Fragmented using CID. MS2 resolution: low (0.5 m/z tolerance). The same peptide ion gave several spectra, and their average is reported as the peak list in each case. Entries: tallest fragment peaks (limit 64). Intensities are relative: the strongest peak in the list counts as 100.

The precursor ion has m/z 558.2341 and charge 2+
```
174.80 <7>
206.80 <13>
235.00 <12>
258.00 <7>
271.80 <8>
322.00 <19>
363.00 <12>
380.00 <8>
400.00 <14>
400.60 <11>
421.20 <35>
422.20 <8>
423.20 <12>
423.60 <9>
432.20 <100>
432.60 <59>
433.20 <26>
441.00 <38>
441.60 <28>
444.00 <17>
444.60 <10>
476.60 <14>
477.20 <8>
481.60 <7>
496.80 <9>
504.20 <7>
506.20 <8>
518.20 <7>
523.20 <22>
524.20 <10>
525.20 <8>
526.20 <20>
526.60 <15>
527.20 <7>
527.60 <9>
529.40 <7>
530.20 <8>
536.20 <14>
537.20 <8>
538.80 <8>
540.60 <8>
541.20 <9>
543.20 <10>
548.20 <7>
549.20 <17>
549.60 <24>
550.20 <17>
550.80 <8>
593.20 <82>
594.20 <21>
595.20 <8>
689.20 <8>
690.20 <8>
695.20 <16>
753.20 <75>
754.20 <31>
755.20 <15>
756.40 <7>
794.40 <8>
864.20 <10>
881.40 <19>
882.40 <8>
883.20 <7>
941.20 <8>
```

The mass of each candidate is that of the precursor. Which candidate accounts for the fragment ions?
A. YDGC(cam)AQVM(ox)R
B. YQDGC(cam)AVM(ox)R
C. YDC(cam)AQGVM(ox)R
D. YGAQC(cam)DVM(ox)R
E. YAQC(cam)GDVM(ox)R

It is E, YAQC(cam)GDVM(ox)R. The b and y ion matches total 8 for A, 7 for B, 7 for C, 8 for D and 15 for E.

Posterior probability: 99%
Peak annotations: 432.20 [y7-H2O++]; 593.20 [y5]; 753.20 [y6]; 441.00 [y7++]; 421.20 [y3]; 754.20 [y6 isotope]; 523.20 [b4]; 594.20 [y5 isotope]; 322.00 [y2]; 881.40 [y7]; 549.20 [precursor-H2O++]; 695.20 [b6]; 536.20 [y4]; 363.00 [b3]; 235.00 [b2]; 524.20 [b4 isotope]; 422.20 [y3 isotope]; 794.40 [b7]; 882.40 [y7 isotope]; 477.20 [y8++]; 506.20 [b4-NH3]; 941.20 [b8]; 518.20 [y4-H2O]